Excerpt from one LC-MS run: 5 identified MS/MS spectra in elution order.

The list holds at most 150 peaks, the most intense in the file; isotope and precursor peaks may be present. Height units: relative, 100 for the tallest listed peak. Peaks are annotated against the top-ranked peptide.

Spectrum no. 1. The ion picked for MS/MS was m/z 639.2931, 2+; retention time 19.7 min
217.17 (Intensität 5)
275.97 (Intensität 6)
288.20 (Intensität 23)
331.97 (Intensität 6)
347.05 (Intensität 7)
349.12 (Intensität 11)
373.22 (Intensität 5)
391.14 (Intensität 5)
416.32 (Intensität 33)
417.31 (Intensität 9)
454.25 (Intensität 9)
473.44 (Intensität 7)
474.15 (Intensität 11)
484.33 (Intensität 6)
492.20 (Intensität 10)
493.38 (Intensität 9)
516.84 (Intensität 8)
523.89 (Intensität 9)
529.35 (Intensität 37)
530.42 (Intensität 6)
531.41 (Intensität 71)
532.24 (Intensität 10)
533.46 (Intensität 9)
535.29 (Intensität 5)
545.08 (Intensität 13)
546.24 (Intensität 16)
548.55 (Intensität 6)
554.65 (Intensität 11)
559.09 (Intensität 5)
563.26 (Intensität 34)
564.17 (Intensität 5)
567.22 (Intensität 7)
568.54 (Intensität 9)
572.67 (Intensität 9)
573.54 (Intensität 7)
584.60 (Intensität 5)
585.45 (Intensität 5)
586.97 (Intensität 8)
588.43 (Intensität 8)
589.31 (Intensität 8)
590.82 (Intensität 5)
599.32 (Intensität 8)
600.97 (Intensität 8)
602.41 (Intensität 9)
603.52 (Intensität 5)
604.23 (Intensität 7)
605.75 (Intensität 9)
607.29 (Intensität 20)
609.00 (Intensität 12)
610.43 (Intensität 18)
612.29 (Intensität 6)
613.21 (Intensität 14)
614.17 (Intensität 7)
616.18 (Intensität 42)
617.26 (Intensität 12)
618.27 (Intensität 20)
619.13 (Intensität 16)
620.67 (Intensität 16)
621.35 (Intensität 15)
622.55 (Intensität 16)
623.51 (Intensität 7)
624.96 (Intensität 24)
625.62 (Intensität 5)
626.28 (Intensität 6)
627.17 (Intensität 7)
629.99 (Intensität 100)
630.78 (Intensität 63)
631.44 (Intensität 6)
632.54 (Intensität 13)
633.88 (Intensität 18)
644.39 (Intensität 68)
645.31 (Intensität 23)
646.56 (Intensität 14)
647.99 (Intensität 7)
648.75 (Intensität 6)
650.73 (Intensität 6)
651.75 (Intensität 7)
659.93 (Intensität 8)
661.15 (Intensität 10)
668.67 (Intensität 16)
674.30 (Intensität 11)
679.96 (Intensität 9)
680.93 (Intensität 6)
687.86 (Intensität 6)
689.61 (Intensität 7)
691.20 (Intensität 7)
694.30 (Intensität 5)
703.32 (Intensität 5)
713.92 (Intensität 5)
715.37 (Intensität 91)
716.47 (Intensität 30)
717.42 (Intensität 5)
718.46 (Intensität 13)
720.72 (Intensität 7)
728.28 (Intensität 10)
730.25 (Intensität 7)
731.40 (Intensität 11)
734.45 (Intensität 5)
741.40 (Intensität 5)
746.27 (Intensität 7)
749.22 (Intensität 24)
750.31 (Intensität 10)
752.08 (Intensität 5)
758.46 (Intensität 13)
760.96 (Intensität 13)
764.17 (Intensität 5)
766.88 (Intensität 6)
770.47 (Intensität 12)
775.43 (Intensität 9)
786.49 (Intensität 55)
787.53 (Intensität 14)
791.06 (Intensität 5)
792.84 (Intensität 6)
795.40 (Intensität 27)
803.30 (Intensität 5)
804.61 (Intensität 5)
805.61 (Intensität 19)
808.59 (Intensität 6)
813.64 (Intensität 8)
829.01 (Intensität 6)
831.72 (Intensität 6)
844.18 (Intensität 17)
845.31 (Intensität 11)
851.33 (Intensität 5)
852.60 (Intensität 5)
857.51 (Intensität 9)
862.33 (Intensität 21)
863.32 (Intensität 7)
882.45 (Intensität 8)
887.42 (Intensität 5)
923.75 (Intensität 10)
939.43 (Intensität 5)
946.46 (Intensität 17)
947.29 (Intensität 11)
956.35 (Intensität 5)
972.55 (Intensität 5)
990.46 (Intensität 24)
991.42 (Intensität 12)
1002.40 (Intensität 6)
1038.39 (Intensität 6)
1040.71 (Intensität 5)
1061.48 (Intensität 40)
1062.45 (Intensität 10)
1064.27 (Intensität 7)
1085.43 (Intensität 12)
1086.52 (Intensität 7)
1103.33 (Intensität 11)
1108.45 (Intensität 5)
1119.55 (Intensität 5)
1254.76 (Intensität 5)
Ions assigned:
288.20,y2 +LR
416.32,y3 +Q
529.35,y4 +L
644.39,y5 +D
715.37,y6 +A
786.49,y7 +A
946.46,y8 +C[+57.0215]
1061.48,y9 +D
531.41,y9++
217.17,b2 +SE
492.20,b4 +DC[+57.0215]
563.26,b5 +A
749.22,b7 +AD
862.33,b8 +L
990.46,b9 +Q
474.15,b4-H2O
545.08,b5-H2O
616.18,b6-H2O
1085.43,b10-H2O
629.99,precursor-H2O++
417.31,y3 isotope
530.42,y4 isotope
564.17,b5 isotope
617.26,b6-H2O isotope
645.31,y5 isotope
716.47,y6 isotope
750.31,b7 isotope
787.53,y7 isotope
863.32,b8 isotope
947.29,y8 isotope
991.42,b9 isotope
1062.45,y9 isotope
Rank 1: SEDC[+57.0215]AADLQLR
Certainty: firm, 99%

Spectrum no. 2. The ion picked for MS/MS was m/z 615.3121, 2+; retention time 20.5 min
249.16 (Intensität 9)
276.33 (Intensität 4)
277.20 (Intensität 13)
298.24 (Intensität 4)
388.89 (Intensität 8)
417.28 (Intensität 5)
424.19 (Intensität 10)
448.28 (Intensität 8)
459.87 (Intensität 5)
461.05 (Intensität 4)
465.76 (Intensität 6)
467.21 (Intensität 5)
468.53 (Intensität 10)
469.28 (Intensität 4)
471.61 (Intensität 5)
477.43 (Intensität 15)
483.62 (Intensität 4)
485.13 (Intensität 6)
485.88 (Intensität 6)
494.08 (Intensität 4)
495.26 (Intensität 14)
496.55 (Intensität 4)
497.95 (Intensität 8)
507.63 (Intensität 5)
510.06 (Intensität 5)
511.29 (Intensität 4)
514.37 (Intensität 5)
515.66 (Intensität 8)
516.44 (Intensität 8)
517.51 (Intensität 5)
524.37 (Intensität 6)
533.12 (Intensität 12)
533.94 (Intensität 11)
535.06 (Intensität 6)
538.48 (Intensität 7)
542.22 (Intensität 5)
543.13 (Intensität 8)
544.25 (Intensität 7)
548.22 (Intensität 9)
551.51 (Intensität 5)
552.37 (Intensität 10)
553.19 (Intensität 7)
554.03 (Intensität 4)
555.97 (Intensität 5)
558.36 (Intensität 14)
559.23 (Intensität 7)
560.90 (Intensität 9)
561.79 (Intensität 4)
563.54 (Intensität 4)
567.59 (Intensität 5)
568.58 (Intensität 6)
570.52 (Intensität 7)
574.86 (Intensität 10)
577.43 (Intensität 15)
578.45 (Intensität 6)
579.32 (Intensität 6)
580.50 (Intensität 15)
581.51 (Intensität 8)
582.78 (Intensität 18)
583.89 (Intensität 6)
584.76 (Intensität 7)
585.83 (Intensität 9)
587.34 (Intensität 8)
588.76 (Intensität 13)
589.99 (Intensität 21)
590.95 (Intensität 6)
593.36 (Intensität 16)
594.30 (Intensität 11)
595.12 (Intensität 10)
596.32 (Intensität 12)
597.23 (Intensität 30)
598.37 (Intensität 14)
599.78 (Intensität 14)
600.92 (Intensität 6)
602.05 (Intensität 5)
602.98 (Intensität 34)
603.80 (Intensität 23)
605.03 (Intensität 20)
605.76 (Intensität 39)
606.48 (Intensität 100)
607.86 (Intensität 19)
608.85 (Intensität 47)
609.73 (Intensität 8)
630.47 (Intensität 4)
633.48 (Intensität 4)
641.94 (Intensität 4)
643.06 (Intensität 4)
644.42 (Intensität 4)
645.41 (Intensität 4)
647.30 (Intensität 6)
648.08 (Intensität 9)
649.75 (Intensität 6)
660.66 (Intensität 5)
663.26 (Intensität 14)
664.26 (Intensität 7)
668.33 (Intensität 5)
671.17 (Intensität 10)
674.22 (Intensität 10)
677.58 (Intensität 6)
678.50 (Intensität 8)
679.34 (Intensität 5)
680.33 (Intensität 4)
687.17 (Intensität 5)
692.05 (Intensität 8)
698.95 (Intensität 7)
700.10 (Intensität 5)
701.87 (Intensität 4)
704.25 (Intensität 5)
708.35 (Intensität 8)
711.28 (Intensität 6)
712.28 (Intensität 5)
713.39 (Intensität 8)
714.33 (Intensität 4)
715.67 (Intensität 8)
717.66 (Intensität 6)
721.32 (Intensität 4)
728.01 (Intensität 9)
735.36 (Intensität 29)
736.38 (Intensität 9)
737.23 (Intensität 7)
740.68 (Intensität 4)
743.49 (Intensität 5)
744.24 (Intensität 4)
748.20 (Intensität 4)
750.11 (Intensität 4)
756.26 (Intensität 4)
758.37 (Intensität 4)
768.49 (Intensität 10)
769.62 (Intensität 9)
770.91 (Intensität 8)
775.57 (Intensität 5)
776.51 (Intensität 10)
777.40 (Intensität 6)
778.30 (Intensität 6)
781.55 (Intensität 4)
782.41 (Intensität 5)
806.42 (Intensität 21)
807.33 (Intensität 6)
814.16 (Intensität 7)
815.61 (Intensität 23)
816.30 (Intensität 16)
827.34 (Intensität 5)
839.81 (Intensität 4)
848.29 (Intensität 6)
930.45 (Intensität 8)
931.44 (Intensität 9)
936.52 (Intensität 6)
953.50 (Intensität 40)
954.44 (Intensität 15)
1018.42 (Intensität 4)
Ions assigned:
448.28,y4
577.43,y5 +E
735.36,y7 +GT
806.42,y8 +A
953.50,y9 +F
277.20,b2 +IY
424.19,b3 +F
495.26,b4 +A
552.37,b5 +G
782.41,b7 +TE
249.16,a2
606.48,precursor-H2O++
578.45,y5 isotope
736.38,y7 isotope
807.33,y8 isotope
Rank 1: IYFAGTETATR
Certainty: firm, 99%

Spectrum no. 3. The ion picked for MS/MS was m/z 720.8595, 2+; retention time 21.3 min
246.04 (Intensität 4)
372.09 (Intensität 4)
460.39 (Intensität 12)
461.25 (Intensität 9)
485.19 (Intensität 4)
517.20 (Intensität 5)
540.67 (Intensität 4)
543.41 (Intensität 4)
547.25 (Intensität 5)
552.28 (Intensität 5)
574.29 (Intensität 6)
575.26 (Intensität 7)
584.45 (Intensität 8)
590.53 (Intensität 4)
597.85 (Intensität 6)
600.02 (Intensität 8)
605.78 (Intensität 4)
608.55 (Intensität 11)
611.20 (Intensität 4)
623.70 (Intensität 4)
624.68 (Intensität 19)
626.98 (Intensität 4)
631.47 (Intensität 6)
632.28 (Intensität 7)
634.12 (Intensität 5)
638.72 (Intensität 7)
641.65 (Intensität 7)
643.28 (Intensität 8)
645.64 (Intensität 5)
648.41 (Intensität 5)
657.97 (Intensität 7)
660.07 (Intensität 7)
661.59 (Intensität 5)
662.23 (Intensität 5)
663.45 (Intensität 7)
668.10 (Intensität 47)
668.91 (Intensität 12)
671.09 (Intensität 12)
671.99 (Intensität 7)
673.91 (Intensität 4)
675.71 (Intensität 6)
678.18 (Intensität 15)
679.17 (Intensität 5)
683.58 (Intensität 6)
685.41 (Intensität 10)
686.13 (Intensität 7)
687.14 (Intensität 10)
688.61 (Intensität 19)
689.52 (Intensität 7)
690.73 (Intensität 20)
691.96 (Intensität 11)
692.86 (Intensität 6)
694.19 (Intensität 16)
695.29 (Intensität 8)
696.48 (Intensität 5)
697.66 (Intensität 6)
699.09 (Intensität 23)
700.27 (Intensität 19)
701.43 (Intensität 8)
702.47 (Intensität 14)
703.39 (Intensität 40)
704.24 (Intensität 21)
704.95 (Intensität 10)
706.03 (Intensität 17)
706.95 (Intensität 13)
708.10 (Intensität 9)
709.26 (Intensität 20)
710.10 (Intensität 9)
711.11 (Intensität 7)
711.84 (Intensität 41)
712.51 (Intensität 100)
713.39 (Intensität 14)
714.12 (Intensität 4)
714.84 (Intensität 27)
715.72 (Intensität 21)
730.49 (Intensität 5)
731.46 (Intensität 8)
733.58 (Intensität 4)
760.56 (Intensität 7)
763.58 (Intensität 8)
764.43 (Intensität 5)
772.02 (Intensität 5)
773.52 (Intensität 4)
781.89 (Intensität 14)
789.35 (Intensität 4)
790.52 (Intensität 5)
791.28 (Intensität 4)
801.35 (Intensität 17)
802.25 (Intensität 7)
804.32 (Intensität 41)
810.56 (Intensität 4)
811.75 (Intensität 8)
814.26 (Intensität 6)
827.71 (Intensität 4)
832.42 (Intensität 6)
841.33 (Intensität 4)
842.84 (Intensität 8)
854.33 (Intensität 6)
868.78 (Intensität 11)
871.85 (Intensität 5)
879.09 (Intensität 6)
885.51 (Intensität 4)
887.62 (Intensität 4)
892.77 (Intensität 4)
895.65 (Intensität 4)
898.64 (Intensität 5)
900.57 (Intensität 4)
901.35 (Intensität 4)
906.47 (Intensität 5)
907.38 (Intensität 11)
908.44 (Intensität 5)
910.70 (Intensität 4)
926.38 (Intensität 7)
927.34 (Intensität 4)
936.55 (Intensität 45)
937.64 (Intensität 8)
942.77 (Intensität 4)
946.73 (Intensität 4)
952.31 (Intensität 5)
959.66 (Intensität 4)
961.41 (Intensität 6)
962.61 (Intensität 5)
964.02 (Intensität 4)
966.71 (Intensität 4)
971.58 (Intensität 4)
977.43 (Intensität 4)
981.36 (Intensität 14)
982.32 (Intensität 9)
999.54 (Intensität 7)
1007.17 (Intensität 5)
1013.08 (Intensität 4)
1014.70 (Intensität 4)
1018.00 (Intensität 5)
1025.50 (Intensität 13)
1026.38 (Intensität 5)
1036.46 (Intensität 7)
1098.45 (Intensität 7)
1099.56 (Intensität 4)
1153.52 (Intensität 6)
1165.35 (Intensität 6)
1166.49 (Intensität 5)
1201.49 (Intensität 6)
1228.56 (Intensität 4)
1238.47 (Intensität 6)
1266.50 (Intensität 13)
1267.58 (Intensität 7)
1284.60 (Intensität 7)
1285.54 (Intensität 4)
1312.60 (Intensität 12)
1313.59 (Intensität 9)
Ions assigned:
246.04,y2 +AR
460.39,y4 +LT
575.26,y5 +D
632.28,y6 +G
907.38,y8 +FQ
1036.46,y9 +E
1312.60,y11 +FE
981.36,b8
1266.50,b11 +LTA
517.20,b4-NH3
711.84,precursor-H2O++
908.44,y8 isotope
982.32,b8 isotope
1267.58,b11 isotope
1313.59,y11 isotope
Rank 1: KFEEFQGDLTAR
Certainty: firm, 99%

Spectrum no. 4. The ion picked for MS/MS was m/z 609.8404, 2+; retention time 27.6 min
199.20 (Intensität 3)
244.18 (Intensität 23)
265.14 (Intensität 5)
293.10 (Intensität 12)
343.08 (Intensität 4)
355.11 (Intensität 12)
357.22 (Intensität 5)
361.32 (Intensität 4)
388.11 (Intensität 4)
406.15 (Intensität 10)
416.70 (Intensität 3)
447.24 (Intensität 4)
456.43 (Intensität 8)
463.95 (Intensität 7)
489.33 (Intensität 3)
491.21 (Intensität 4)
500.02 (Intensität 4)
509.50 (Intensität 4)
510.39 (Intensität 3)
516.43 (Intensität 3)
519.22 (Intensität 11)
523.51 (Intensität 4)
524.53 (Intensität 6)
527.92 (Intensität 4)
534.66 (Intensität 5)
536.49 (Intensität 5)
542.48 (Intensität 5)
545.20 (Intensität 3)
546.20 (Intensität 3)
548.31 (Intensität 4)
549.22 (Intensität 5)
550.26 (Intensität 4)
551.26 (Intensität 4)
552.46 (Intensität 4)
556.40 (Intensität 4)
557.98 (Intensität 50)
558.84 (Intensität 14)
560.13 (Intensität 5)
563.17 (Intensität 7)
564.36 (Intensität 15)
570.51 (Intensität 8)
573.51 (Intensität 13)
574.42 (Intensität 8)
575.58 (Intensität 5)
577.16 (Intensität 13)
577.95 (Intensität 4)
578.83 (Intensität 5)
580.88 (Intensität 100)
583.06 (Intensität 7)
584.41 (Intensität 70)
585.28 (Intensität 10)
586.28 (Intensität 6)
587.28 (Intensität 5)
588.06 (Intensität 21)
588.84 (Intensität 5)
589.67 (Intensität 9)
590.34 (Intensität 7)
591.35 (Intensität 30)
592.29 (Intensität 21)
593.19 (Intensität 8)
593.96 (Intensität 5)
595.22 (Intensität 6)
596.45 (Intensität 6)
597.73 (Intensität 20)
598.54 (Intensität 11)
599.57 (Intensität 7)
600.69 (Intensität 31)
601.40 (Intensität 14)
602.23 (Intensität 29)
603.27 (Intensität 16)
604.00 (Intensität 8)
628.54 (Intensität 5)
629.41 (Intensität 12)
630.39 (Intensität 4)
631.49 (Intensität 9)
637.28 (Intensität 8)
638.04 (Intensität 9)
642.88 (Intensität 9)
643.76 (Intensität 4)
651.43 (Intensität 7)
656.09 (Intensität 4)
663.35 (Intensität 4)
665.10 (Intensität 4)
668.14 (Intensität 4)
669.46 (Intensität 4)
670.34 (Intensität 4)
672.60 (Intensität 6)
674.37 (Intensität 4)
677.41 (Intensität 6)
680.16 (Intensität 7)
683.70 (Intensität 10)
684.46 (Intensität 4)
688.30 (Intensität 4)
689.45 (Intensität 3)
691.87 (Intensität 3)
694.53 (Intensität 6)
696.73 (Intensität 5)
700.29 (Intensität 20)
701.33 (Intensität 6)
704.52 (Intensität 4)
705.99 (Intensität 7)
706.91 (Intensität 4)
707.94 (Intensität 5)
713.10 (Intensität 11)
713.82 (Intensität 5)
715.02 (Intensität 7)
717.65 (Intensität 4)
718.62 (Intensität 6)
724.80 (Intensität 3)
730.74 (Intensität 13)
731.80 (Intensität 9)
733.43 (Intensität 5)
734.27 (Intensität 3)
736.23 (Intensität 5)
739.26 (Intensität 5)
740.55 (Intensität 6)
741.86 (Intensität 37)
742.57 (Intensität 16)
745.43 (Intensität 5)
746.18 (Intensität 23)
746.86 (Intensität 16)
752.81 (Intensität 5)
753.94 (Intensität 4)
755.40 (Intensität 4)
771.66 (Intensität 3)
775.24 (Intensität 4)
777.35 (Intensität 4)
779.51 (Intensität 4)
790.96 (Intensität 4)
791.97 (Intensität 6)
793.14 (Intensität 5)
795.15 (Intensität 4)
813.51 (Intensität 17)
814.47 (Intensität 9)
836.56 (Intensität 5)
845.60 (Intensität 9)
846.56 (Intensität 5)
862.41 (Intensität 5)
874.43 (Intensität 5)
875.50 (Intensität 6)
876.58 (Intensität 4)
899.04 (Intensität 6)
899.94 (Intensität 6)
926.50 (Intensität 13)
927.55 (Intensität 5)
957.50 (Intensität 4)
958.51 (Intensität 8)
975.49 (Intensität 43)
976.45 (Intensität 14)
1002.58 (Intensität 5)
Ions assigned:
244.18,y2 +PK
357.22,y3 +I
629.41,y6 +SNA
700.29,y7 +A
813.51,y8 +L
926.50,y9 +I
293.10,b2 +YE
406.15,b3 +I
519.22,b4 +L
590.34,b5 +A
677.41,b6 +S
862.41,b8 +NA
975.49,b9 +I
957.50,b9-H2O
958.51,b9-NH3
265.14,a2
600.69,precursor-H2O++
630.39,y6 isotope
701.33,y7 isotope
814.47,y8 isotope
927.55,y9 isotope
976.45,b9 isotope
Rank 1: YEILASNAIPK
Certainty: firm, 99%

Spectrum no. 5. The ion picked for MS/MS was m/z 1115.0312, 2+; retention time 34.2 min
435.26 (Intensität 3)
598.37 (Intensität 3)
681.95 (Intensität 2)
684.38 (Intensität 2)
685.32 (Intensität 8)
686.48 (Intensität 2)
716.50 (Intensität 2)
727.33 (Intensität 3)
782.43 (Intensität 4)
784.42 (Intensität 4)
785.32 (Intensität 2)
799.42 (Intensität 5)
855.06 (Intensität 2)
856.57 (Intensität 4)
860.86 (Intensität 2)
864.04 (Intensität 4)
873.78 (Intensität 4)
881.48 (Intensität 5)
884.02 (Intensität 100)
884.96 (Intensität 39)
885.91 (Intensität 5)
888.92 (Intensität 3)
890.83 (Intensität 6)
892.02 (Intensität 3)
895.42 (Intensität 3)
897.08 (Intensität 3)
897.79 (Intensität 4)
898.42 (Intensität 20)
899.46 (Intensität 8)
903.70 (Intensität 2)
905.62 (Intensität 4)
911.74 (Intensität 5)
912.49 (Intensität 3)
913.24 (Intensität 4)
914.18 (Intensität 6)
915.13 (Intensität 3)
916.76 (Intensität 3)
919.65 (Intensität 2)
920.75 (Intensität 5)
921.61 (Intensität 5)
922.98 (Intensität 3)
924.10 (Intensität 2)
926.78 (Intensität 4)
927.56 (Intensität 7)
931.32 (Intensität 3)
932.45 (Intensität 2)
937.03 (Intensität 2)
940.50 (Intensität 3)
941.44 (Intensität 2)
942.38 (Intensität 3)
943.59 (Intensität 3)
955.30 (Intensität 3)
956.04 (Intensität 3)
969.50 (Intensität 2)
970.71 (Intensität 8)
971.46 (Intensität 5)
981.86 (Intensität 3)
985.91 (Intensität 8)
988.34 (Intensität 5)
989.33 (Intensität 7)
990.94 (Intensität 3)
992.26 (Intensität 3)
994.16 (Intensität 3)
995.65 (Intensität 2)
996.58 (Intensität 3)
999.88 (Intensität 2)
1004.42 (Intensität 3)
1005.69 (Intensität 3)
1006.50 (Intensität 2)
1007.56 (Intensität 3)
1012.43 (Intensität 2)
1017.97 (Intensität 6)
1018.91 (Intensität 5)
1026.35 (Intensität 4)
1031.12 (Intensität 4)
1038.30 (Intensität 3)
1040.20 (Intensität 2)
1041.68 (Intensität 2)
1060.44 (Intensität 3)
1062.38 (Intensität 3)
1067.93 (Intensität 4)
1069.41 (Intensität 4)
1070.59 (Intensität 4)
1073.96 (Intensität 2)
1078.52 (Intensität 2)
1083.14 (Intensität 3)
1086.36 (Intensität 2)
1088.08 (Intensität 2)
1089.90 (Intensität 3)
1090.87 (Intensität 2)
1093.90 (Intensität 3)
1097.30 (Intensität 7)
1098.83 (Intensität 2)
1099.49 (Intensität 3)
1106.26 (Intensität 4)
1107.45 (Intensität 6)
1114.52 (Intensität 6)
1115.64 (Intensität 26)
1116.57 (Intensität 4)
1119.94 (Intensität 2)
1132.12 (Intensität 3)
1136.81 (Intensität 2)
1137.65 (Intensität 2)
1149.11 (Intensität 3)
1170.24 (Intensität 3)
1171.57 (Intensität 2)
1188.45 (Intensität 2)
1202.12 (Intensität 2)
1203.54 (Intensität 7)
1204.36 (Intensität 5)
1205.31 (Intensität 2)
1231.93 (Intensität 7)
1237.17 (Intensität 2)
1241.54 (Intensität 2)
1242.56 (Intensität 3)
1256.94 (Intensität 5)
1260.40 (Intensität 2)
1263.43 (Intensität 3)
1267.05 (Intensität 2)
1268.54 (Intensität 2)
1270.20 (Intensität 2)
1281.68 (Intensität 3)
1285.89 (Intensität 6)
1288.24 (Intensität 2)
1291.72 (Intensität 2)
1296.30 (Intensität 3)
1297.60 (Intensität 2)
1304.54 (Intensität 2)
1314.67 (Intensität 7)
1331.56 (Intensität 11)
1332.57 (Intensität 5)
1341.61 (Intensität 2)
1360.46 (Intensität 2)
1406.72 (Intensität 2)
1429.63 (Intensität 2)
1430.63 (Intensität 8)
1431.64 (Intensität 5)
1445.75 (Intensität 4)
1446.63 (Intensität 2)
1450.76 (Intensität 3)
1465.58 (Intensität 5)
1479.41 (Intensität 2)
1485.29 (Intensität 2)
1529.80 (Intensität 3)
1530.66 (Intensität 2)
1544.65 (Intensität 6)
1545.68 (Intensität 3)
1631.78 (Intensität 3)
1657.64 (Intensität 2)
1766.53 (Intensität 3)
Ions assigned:
435.26,y3 +C[+57.0215]QK
685.32,y5 +SY
784.42,y6 +V
931.32,y7 +F
988.34,y8 +G
1203.54,y10 +SQ
1331.56,y11 +Q
1430.63,y12 +V
1529.80,y13 +V
799.42,b7
898.42,b8 +V
1241.54,b11 +QSQ
1445.75,b13 +GF
1544.65,b14 +V
1631.78,b15 +S
1099.49,y9-NH3
881.48,b8-NH3
686.48,y5 isotope
785.32,y6 isotope
899.46,b8 isotope
932.45,y7 isotope
1204.36,y10 isotope
1332.57,y11 isotope
1431.64,y12 isotope
1446.63,b13 isotope
1530.66,y13 isotope
1545.68,b14 isotope
Rank 1: SDQLQQVVQSQGFVSYC[+57.0215]QK
Certainty: firm, 99%

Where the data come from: The material is from Equus caballus. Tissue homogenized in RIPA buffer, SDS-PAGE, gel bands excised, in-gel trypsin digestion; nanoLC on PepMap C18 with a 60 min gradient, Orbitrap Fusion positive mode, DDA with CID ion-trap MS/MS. The enzyme used for digestion was trypsin. The peptides were measured on Orbitrap Fusion. Fragments were measured at unit resolution, so match them within 0.5 m/z.